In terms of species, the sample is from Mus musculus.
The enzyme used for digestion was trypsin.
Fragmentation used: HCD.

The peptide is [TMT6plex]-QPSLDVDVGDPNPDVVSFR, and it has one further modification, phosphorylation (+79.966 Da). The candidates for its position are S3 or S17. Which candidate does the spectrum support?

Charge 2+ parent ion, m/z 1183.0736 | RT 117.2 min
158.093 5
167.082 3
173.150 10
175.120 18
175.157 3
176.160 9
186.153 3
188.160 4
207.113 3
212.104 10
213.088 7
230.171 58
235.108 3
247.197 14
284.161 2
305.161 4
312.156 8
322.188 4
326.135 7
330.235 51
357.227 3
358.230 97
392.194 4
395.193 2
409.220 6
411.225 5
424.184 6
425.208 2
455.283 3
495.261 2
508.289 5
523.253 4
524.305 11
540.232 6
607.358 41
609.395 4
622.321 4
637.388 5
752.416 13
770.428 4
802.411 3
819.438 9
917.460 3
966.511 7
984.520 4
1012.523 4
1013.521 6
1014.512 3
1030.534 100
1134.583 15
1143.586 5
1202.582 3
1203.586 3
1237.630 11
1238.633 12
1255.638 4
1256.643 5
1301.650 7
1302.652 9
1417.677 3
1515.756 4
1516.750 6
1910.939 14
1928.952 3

Agreement with y5 at 607.358, y7 at 819.438 and y9 at 1030.534 is found for S3 but not for S17. The modification is on S3: [TMT6plex]-QPS[Phospho]LDVDVGDPNPDVVSFR.

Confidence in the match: 99%
Annotated peaks: {"158.093": "y1-17", "175.120": "y1", "207.113": "int(SF-28)", "212.104": "int(PN)", "213.088": "int(DP)", "230.171": "tag ion", "235.108": "int(SF)", "305.161": "y2-17", "312.156": "int(PDV)", "322.188": "y2", "330.235": "a1", "358.230": "b1", "392.194": "y3-17", "409.220": "y3", "411.225": "int(PDVV)", "424.184": "int(DPNP)", "455.283": "b2", "508.289": "y4", "523.253": "int(PNPDV)", "524.305": "b3-98", "607.358": "y5", "622.321": "int(PNPDVV)", "637.388": "b4-98", "752.416": "b5-98", "802.411": "y7-17", "819.438": "y7", "966.511": "b7-98", "1012.523": "y9-18", "1030.534": "y9", "1202.582": "y11", "1203.586": "y11 13C", "1237.630": "b10-98", "1238.633": "b10-98 13C", "1301.650": "y12", "1302.652": "y12 13C", "1515.756": "y14", "1516.750": "y14 13C"}